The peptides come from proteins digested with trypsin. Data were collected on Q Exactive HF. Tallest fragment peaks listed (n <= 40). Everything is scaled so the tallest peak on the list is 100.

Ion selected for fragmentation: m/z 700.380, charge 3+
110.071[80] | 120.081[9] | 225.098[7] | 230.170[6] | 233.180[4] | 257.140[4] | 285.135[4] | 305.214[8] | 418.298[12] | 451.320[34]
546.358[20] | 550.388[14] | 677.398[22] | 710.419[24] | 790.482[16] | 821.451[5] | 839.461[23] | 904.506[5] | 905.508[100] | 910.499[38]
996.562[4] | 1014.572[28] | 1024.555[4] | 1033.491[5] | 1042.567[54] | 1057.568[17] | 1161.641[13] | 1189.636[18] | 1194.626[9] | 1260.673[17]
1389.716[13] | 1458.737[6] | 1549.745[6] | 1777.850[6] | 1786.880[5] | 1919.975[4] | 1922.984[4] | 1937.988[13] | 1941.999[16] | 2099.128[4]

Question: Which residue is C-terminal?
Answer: Lysine [K].

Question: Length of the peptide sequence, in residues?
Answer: 12 residues in total.

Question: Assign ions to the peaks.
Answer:
ion	m/z
imm(H)	110.071
imm(F)	120.081
HF-CO internal	257.140
HF internal	285.135
cleaved tag	305.214
b1	418.298
y1	451.320
b2	546.358
y2	550.388
b3	677.398
y3	710.419
b4	790.482
y4-H2O	821.451
y4	839.461
b5	905.508
y5	910.499
a6	1014.572
b6-H2O	1024.555
b6	1042.567
y6	1057.568
a7	1161.641
b7	1189.636
y7	1194.626
b8	1260.673
b9	1389.716
b10	1549.745
prec	2099.128

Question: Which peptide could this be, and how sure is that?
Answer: [TMTpro]-LQMLDHFAEC[Carbamidomethyl]VK[TMTpro] (prob. 0.99)

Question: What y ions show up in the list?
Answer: y1, y2, y3, y4, y5, y6 and y7.

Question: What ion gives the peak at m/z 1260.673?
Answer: m/z 1260.673 corresponds to b8, i.e. the first 8 residues (LQMLDHFA), charge 1+.